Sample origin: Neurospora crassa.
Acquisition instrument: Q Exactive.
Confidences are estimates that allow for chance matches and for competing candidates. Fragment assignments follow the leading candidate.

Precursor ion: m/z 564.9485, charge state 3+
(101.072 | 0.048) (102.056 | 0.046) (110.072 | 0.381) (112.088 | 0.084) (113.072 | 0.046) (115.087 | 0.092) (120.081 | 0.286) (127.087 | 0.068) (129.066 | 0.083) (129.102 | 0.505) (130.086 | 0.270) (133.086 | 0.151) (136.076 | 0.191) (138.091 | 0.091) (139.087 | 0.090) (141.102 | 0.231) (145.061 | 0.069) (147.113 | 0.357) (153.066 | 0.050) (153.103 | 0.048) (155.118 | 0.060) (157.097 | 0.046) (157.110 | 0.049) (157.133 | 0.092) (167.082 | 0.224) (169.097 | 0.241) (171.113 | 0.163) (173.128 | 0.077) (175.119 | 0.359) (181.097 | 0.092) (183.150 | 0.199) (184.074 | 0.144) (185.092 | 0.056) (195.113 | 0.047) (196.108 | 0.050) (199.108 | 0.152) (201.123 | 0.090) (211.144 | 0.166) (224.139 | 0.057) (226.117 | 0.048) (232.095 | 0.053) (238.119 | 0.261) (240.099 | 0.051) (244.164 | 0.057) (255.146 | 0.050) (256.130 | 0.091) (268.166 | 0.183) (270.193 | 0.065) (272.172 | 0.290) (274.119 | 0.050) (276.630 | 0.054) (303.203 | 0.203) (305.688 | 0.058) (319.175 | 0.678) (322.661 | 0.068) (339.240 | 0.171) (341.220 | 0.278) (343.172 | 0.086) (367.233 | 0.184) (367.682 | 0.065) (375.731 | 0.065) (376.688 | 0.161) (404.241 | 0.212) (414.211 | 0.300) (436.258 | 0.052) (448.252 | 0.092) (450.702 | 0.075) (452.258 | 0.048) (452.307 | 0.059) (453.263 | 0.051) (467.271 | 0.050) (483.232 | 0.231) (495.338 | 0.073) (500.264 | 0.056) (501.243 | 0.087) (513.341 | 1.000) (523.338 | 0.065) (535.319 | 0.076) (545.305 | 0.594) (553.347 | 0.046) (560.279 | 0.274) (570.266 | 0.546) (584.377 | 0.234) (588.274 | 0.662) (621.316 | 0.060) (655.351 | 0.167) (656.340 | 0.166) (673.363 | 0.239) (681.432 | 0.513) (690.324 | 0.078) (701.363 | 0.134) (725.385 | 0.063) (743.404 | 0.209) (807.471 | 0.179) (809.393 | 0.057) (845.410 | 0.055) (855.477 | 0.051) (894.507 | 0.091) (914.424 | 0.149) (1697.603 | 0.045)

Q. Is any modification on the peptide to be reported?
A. Yes, this peptide carries phosphorylation on S10.

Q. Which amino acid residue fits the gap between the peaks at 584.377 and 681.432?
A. Gap 97.055: proline (P), residue mass 97.053.

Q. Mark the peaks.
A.
- 147.113: y1
- 303.203: y3
- 513.341: y5
- 584.377: y6
- 681.432: y7
- 341.220: y7^2
- 343.172: b3
- 414.211: b4
- 501.243: b5
- 588.274: b6
- 701.363: b7
- 845.410: b9
- 129.102: y1-H2O
- 130.086: y1-NH3
- 375.731: y8-H3PO4^2
- 807.471: y9-H3PO4
- 404.241: y9-H3PO4^2
- 894.507: y10-H3PO4
- 483.232: b5-H2O
- 570.266: b6-H2O
- 914.424: b10-H3PO4
- 560.279: a6
- 673.363: a7
- 268.166: internal PLG
- 367.233: internal PLGV
- 436.258: internal PAPLG
- 535.319: internal PAPLGV
- 102.056: immonium E
- 112.088: immonium R-NH3

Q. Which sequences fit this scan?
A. {"RGEASSISGS[Phospho]PAPLGVK": 0.98}

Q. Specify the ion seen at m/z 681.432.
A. The peak at m/z 681.432 belongs to y7, i.e. the last 7 residues (PAPLGVK), charge 1+.

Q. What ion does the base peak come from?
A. The annotation at m/z 513.341 is y5, which stands for the last 5 residues (PLGVK), charge 1+.

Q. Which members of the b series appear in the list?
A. b3, b4, b5, b6, b7 and b9.